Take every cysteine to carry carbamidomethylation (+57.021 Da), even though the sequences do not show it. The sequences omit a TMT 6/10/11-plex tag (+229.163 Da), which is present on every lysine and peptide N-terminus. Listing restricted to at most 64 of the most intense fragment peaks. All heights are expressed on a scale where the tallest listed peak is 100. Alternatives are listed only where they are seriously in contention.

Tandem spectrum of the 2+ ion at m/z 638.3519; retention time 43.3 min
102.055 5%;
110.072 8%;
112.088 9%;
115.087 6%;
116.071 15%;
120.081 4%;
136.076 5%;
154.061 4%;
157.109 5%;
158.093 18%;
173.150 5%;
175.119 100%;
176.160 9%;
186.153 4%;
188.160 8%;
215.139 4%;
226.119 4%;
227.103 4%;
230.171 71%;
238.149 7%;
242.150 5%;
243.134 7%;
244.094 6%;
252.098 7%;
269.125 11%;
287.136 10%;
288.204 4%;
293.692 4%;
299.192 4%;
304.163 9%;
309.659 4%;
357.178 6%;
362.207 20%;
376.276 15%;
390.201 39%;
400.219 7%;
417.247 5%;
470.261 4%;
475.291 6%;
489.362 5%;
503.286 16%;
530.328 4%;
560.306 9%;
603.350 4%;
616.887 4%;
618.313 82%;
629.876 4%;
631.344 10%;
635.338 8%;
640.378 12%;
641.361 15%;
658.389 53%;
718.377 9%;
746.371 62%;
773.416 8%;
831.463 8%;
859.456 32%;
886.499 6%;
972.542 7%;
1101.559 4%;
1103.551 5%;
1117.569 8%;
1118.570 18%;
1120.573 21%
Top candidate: CLDQLIER [secure, 99%]
Mods: only the fixed ones | From protein: Peptide chain release factor 1, mitochondrial (Mtrf1, Q8K126) | Location: 417-424
Peaks accounted for:
102.055 5% immonium E;
110.072 8% n/a;
112.088 9% immonium R-NH3;
115.087 6% n/a;
116.071 15% n/a;
120.081 4% n/a;
136.076 5% n/a;
154.061 4% n/a;
157.109 5% y1-H2O;
158.093 18% y1-NH3;
173.150 5% n/a;
175.119 100% y1;
176.160 9% n/a;
186.153 4% n/a;
188.160 8% n/a;
215.139 4% internal-IE-CO;
226.119 4% n/a;
227.103 4% n/a;
230.171 71% intact tag;
238.149 7% n/a;
242.150 5% internal-QL;
243.134 7% internal-IE;
244.094 6% internal-DQ;
252.098 7% n/a;
269.125 11% n/a;
287.136 10% y2-NH3;
288.204 4% n/a;
293.692 4% n/a;
299.192 4% n/a;
304.163 9% y2;
309.659 4% n/a;
357.178 6% internal-LDQ;
362.207 20% a1;
376.276 15% n/a;
390.201 39% b1;
400.219 7% y3-NH3;
417.247 5% y3;
470.261 4% internal-LDQL;
475.291 6% a2;
489.362 5% n/a;
503.286 16% b2;
530.328 4% y4;
560.306 9% n/a;
603.350 4% n/a;
616.887 4% n/a;
618.313 82% b3;
629.876 4% n/a;
631.344 10% n/a;
635.338 8% n/a;
640.378 12% y5-H2O;
641.361 15% y5-NH3;
658.389 53% y5;
718.377 9% a4;
746.371 62% b4;
773.416 8% y6;
831.463 8% a5;
859.456 32% b5;
886.499 6% y7;
972.542 7% b6;
1101.559 4% n/a;
1103.551 5% n/a;
1117.569 8% n/a;
1118.570 18% n/a;
1120.573 21% n/a

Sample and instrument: Sample source (organism): Mus musculus. The sample: strain: C57BL/6 background; material: tibialis anterior muscle; health: mixed: healthy and Duchenne muscular dystrophy models; time: 80 weeks of age; multiplexed genotypes: wild type, mdx, mdx52 (3 mice each); fraction: IEF fraction 40. Cleaved with trypsin. The instrument in this experiment was Q Exactive; ions were fragmented by HCD.